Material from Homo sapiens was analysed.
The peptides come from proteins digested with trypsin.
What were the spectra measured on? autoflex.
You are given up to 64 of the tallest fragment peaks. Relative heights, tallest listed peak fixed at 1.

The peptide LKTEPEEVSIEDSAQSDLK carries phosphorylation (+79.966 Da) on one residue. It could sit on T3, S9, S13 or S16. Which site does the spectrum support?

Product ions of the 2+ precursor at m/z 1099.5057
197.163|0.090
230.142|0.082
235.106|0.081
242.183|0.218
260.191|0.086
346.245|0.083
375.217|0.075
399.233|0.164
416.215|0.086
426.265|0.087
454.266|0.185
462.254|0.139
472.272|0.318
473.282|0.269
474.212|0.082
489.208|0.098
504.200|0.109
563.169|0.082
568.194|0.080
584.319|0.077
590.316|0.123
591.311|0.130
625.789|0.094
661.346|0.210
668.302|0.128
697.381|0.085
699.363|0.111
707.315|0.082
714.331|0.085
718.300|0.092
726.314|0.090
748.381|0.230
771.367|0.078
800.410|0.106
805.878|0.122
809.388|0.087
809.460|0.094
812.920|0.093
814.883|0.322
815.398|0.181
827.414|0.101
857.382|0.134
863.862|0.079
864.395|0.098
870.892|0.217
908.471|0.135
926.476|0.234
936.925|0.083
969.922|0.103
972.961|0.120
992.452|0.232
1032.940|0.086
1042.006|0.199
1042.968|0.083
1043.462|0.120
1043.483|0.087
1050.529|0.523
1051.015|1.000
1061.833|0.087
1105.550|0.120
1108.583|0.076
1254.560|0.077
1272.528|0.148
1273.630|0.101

The location is S9: LKTEPEEVS[Phospho]IEDSAQSDLK. The ion evidence from b11 2+ at 668.302, y7 at 748.381 and y9 at 992.452 matches a modified S9 and not a modification on S13. Agreement with b4 at 472.272, b8 at 926.476 and y11 at 1272.528 is found for S9 but not for T3. The observation of y6 at 661.346, y7 at 748.381 and y9 at 992.452 is consistent with S9 and inconsistent with S16.

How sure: 0.99
Peaks accounted for:
ion	m/z
y2	260.191
y3	375.217
y4	462.254
y5	590.316
y6	661.346
y7	748.381
y9	992.452
y10	1105.550
y11	1272.528
y15 2+	863.862
y18 2+	1042.968
b2	242.183
b4	472.272
b7	827.414
b8	926.476
b11 2+	668.302
b17 2+	969.922
y12-H3PO4	1273.630
y15-H3PO4 2+	814.883
b4-H2O	454.266
b7-H2O	809.388
b8-H2O	908.471
b10-H3PO4	1108.583
precursor-H3PO4 2+	1050.529
y18 2+ isotope	1043.462